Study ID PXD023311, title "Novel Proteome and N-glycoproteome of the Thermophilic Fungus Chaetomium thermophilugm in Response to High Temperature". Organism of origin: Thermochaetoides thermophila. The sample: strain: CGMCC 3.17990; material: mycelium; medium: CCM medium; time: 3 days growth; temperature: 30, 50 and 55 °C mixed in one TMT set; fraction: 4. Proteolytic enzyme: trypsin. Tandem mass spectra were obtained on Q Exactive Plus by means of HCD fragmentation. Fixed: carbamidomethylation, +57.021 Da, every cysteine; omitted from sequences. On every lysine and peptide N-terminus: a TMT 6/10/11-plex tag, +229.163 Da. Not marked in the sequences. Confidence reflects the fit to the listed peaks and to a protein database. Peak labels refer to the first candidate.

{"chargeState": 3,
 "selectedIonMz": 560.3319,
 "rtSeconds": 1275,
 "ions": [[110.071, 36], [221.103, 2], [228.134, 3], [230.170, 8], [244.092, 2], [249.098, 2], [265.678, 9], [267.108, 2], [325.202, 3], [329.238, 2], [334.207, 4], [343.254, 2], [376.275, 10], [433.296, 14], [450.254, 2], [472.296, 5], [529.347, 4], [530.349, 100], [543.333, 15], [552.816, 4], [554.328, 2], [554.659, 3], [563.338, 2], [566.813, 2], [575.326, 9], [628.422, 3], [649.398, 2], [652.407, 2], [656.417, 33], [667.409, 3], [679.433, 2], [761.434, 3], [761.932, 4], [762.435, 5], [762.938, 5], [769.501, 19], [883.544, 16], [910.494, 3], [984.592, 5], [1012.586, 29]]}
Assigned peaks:
m/z 376.275: y1
m/z 433.296: y2
m/z 530.349: y3
m/z 265.678: y3++
m/z 667.409: y4
m/z 334.207: y4++
m/z 910.494: y6
m/z 343.254: b1
m/z 472.296: b2
m/z 543.333: b3
m/z 656.417: b4
m/z 769.501: b5
m/z 883.544: b6
m/z 1012.586: b7
m/z 575.326: b8++
m/z 649.398: y4-H2O
m/z 566.813: b8-NH3++
m/z 628.422: a4
m/z 984.592: a7
m/z 554.328: parent-H2O+++
m/z 554.659: parent-NH3+++
m/z 228.134: internal IN
m/z 244.092: internal NE
m/z 249.098: internal EH-H2O
m/z 267.108: internal EH
m/z 110.071: immonium H
m/z 230.170: intact tag
Assignment: IEAIINEHPGK
ID confidence: very high, 99%
PTMs: only the fixed ones
Calculated monoisotopic mass: 1677.9820 Da
Mass error: -4.8 ppm
Bond coverage: 10 of 10
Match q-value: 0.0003
From protein: YAG7-like dimerisation domain-containing protein (CTHT_0006480, G0RYF2)
Species: Chaetomium thermophilum
Residues the ladder does not order: none